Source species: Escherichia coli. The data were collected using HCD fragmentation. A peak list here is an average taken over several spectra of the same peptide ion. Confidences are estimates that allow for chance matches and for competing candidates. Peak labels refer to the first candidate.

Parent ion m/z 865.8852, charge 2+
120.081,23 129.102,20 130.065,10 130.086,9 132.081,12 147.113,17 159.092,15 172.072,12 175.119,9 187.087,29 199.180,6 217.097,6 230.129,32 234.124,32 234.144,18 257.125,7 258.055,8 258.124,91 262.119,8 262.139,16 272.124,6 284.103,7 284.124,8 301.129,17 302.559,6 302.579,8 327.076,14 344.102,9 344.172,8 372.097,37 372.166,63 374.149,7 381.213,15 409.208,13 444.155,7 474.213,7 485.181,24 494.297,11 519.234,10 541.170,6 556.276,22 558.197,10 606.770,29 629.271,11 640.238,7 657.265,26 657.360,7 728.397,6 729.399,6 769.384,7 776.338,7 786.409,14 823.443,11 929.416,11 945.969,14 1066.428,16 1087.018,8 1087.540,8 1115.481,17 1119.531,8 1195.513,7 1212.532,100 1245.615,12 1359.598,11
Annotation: 147.113 y1 +K; 262.139 y2 +D; 409.208 y3 +F; 556.276 y4 +F; 769.384 y6 +NV; 929.416 y7 +C[+57.0215]; 1115.481 y9 +GE; 1212.532 y10 +P; 606.770 y10(2+); 1359.598 y11 +F; 258.124 b2 +AW; 372.166 b3 +N; 519.234 b4 +F; 129.102 y1-H2O; 130.086 y1-NH3; 1195.513 y10-NH3; 230.129 a2; 344.172 a3; 234.124 NF-CO internal; 262.119 NF internal; 284.124 PGE internal; 301.129 WN internal; 374.149 C[+57.0215]NV internal; 444.155 PGEC[+57.0215] internal; 558.197 PGEC[+57.0215]N internal; 657.265 PGEC[+57.0215]NV internal; 120.081 imm(F); 159.092 imm(W)
Candidates, best first:
  AWNFPGEC[+57.0215]NVFFDK 0.99
Modified residues: carbamidomethylation on C8
Formula: C81H107N19O22S
Monoisotopic mass: 1729.7559 Da
Bonds covered: 10 of 13